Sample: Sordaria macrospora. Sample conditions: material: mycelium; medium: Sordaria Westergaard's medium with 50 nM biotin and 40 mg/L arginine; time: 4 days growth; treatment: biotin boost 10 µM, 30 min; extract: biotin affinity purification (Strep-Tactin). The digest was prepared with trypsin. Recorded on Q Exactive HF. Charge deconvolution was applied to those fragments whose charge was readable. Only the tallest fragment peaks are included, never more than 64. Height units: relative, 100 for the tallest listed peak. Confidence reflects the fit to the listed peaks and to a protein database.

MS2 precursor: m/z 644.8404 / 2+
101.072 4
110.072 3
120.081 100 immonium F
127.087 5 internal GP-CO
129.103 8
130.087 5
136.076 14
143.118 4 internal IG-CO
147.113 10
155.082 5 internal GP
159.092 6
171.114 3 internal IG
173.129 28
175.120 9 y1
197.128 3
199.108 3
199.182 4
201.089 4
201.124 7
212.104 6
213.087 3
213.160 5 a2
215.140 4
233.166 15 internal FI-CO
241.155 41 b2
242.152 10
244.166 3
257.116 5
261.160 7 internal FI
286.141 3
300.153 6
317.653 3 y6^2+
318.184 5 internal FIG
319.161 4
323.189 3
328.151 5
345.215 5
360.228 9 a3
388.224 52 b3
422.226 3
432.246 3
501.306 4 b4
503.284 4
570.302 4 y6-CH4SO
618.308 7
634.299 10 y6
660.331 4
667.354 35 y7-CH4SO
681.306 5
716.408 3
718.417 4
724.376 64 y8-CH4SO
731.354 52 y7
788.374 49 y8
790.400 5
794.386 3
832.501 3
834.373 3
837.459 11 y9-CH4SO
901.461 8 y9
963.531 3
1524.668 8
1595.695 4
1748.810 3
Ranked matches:
#1 (fo)-IVFIGPPGSAM(ox)R 0.85
#2 another sequence or form 0.15
PTMs: formylation on the N-terminus and oxidation on M11
Formula: C58H93N15O16S
Calculated monoisotopic mass: 1287.6645 Da
Precursor error: +1.3 ppm
Protein: Biotin carboxylase (SMACR_09567, A0A8S8ZG96)
Taxon: Sordaria macrospora
Order taken from the database: I1-V2, P7-M11